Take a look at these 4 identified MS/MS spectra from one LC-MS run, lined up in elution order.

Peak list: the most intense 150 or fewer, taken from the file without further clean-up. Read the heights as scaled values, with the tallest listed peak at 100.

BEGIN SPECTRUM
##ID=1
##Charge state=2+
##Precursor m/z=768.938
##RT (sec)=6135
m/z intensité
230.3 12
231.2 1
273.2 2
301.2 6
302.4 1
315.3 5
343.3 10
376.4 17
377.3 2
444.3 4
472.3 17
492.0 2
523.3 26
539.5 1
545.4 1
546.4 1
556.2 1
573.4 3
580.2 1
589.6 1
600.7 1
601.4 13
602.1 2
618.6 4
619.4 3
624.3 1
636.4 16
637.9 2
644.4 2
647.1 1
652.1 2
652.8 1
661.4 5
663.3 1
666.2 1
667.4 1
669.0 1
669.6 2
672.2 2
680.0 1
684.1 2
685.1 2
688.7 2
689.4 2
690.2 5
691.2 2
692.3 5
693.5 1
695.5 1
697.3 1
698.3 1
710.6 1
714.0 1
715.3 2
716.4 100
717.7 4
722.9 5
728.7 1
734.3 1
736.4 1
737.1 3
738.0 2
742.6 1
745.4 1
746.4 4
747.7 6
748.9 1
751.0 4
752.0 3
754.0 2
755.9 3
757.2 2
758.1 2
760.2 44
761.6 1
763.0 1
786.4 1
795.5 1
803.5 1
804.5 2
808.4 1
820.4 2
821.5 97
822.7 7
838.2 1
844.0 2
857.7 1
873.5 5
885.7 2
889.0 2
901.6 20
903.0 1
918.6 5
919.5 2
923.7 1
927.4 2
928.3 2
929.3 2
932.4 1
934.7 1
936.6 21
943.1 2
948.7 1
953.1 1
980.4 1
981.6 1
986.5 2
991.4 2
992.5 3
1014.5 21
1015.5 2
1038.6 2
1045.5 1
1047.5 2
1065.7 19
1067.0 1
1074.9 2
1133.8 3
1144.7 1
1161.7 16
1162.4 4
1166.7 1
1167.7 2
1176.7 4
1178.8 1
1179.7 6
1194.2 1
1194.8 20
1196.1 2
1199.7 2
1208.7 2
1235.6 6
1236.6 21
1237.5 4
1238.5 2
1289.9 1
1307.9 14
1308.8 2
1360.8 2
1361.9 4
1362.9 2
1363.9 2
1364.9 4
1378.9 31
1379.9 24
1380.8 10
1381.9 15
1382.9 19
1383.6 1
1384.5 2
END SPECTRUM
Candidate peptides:
1. (tmt)-LEEN(deam)GQLFK(tmt): 98%
Mods: a TMT 6/10/11-plex tag on the N-terminus, deamidation on N4 and a TMT 6/10/11-plex tag on K9; Formula: C64[13C]8H115N13[15N]2O21; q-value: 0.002; Measured neutral mass: 1535.861 Da; Residues the ladder does not order: G5-Q6
Ions assigned:
716.4: b4
821.5: y5
760.2: precursor-H2O++
523.3: y2
1014.5: b7
936.6: y6
901.6: b6
1194.8: y8
1065.7: y7
376.4: y1
472.3: b2
636.4: y3
1161.7: b8
601.4: b3
343.3: b1
822.7: y5 isotope
315.3: a1
873.5: a6
918.6: y6-H2O
444.3: a2
1176.7: y8-H2O
573.4: a3
1047.5: y7-H2O
1015.5: b7 isotope
919.5: y6-H2O isotope
377.3: y1 isotope

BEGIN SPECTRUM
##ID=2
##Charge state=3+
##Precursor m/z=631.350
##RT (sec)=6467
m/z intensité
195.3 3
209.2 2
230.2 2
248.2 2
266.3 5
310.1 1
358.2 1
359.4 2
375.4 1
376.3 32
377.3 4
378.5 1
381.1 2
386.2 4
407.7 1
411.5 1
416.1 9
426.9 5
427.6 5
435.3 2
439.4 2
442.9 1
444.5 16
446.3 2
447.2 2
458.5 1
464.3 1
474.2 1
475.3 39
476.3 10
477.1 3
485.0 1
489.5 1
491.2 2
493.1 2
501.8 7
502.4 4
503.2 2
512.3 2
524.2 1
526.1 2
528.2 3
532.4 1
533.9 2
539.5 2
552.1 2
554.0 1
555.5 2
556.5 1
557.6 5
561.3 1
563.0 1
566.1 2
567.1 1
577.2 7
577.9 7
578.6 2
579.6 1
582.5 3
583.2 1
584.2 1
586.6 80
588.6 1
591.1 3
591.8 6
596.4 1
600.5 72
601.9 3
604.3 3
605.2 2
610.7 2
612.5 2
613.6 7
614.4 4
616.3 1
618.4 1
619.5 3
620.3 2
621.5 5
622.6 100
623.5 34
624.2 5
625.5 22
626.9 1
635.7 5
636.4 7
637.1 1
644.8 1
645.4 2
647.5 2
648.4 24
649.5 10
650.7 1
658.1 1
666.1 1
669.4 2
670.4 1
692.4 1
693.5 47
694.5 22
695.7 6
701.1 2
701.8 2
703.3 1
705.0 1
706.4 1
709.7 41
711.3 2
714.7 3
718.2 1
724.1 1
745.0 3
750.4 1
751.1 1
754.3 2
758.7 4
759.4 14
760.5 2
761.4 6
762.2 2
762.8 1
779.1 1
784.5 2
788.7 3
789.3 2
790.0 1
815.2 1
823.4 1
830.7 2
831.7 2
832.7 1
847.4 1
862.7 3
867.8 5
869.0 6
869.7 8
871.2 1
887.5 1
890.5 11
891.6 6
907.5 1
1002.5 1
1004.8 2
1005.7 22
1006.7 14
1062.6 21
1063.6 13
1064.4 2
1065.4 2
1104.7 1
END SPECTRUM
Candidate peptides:
1. (tmt)-GVFDIEDGHAFVK(tmt): 99%
Mods: a TMT 6/10/11-plex tag on the N-terminus and a TMT 6/10/11-plex tag on K13; Formula: C82[13C]8H136N18[15N]2O24; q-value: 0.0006; Measured neutral mass: 1891.028 Da; Peptide ends: one end was not made by the enzyme; Residues the ladder does not order: G1-V2, F3-D4
Ions assigned:
622.6: y3
600.5: b9++
693.5: y4
709.7: b11++
475.3: y2
623.5: y3 isotope
376.3: y1
648.4: b4
625.5: precursor-H2O+++
694.5: y4 isotope
1005.7: b7
1062.6: b8
444.5: y6++
1006.7: b7 isotope
1063.6: b8 isotope
890.5: b6
649.5: b4 isotope
476.3: y2 isotope
501.8: y7++
891.6: b6 isotope
761.4: b5
377.3: y1 isotope
386.2: b2

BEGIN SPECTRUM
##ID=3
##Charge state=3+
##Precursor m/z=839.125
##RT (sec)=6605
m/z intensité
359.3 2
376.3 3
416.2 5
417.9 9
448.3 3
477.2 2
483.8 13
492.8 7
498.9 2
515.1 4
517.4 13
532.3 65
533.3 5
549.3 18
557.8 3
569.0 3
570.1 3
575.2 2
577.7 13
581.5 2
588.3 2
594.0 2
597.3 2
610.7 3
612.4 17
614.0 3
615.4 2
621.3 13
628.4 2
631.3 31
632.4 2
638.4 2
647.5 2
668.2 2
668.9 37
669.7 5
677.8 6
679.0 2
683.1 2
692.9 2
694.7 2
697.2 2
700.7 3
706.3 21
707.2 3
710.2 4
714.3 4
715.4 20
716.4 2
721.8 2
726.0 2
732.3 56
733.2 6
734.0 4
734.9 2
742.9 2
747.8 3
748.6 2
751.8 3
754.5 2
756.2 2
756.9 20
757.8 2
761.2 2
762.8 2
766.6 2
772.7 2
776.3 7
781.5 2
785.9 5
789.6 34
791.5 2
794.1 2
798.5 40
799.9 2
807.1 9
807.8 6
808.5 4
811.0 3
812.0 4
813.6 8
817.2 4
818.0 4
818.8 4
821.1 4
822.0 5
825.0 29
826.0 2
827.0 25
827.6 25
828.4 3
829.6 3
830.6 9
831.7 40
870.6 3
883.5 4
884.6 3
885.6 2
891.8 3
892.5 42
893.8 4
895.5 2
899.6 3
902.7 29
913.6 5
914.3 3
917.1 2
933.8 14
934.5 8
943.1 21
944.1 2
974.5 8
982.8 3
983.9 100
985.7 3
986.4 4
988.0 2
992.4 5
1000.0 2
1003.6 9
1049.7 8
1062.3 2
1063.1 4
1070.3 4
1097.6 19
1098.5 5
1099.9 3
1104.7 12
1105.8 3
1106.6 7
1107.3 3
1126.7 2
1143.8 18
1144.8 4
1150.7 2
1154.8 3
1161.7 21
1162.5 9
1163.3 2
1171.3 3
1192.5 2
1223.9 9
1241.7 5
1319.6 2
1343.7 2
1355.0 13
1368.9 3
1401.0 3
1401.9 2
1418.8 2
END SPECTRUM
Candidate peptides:
1. (tmt)-SVTPTPTALGSIGTTAVTVNNQ(deam)R: 90%
2. (tmt)-SVTPTPTALGSIGTTAVTVNN(deam)QR: 10%
Mods: a TMT 6/10/11-plex tag on the N-terminus and deamidation on Q22; Formula: C104[13C]4H184N29[15N]O38; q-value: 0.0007; Measured neutral mass: 2514.353 Da; Residues the ladder does not order: S1-T3, P4-T7, A8-L9, G10-S11, N20-R23
Ions assigned under the best match:
983.9: b19-H2O++
532.3: y4
732.3: y6
892.5: b17++
798.5: b15-H2O++
831.7: y7
668.9: b12-H2O++
631.3: y5
902.7: y8
1161.7: y11
706.3: b13++
715.4: b5 or y6-NH3
756.9: b14++
1097.6: b9
549.3: b9++
612.4: b11-H2O++
621.3: b11++
1355.0: b12
517.4: b3
1104.7: y10
1003.6: y9
733.2: y6 isotope
1241.7: b11
1098.5: b9 isotope
533.3: y4 isotope
913.6: b7
1105.8: y10 isotope
632.4: y5 isotope
1418.8: y14

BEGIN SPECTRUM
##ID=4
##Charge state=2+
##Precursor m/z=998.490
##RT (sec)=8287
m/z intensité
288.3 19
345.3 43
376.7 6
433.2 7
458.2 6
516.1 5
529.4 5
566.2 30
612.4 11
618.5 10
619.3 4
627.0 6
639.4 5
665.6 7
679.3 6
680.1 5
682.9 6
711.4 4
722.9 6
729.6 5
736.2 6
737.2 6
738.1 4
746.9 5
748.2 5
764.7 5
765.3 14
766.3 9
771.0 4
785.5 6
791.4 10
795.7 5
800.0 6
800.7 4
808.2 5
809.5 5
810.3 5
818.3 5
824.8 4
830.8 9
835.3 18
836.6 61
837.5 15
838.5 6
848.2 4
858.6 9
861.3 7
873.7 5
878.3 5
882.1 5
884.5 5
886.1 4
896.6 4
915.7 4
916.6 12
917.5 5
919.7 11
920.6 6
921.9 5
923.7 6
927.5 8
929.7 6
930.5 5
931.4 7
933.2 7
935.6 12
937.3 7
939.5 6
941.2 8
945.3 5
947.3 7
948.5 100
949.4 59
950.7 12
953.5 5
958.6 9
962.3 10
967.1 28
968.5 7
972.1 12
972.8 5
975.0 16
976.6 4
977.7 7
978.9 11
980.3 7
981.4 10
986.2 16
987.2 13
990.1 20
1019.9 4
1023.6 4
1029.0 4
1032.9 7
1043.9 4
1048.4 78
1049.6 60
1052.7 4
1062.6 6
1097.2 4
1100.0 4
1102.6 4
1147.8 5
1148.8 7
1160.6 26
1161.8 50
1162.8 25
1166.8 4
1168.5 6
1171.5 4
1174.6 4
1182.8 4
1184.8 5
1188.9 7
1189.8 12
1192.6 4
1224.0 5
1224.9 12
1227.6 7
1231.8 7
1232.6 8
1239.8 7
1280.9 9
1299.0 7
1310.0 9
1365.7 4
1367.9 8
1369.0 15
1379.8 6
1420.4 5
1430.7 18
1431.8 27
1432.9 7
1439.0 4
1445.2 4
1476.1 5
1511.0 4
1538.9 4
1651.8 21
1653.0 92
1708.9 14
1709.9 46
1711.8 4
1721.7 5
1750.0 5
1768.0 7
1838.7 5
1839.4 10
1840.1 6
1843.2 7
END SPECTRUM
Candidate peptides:
1. (tmt)-N(deam)LC(cam)FAPDLPGDYDLR: 99%
Mods: a TMT 6/10/11-plex tag on the N-terminus, deamidation on N1 and carbamidomethylation on C3; Formula: C86[13C]4H135N20[15N]O28S; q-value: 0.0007; Measured neutral mass: 1994.965 Da; Residues the ladder does not order: P6-D7, P9-D11, Y12-D13, L14-R15
Ions assigned:
948.5: y8
1048.4: b7
836.6: b5
949.4: y8 isotope
1161.8: b8
345.3: b1
566.2: y4
1160.6: y10
1162.8: b8 isotope
1651.8: y14
288.3: y2
1430.7: b11
835.3: y7
837.5: b5 isotope
765.3: b4
1708.9: b13
916.6: b6-NH3
618.5: b3
1231.8: y11
917.5: b6-NH3 isotope
1538.9: y13

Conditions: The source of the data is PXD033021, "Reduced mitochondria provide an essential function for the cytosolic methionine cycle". organism=Paratrimastix pyriformis. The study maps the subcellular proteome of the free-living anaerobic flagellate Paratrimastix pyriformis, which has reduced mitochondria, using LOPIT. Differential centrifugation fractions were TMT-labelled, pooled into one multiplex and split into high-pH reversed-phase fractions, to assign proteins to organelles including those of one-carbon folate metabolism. Recorded for this sample: material: cells; tmt channels: differential centrifugation subcellular fractions (LOPIT). Proteolysis: trypsin. Instrument and fragmentation method: Orbitrap Fusion, CID. The fragment scans are low resolution (about ±0.5 m/z).